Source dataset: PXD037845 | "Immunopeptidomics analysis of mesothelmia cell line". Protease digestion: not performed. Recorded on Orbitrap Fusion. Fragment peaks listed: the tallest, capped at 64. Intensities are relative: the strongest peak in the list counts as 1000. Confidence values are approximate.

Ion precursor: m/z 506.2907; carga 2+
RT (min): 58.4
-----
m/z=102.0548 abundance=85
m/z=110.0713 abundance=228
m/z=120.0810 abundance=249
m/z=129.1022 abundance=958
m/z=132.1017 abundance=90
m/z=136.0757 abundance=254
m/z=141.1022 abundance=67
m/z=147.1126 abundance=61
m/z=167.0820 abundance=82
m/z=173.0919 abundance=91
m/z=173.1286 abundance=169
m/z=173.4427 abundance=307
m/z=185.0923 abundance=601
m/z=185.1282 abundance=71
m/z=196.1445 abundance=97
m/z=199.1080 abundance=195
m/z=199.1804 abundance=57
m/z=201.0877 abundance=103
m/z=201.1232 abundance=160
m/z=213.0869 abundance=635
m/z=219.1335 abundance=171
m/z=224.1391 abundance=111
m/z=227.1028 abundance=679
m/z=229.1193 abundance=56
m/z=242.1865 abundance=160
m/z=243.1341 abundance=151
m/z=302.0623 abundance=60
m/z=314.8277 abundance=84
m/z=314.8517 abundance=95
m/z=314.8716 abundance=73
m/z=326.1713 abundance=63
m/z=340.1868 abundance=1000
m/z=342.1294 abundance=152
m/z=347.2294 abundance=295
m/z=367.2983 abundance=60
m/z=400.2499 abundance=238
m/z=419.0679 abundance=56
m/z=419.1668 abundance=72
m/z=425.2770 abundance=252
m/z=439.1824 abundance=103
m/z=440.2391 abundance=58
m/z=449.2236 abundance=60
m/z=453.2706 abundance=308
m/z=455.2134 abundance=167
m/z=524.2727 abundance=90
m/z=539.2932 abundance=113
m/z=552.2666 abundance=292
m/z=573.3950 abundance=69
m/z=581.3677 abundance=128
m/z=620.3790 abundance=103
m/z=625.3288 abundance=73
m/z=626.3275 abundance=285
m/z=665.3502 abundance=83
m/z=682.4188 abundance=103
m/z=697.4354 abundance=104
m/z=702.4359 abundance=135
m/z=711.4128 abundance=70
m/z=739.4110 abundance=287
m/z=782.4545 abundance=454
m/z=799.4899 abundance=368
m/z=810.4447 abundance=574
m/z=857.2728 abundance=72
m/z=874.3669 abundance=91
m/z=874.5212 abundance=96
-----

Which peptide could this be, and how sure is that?
1. PDPELIKTV - 0.99

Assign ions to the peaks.
102.0548 imm. E, 185.0923 a2, 201.1232 y2-H2O, 213.0869 b2, 219.1335 y2, 340.1868 internal PEL, 342.1294 internal DPE, 347.2294 y3, 400.2499 y7²⁺, 439.1824 b4, 453.2706 internal PELI, 455.2134 internal DPEL, 524.2727 a5, 552.2666 b5, 573.3950 y5, 581.3677 internal PELIK, 665.3502 b6, 702.4359 y6, 799.4899 y7

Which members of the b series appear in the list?
b2, b4, b5 and b6.

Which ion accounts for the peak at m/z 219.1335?
The peak at m/z 219.1335 is assigned to y2, which represents the last 2 residues (TV), charge 1+.

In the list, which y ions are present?
y2, y3, y5, y6 and y7.

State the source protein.
Prostaglandin G/H synthase 2 (PTGS2, P35354), residues 569 to 577.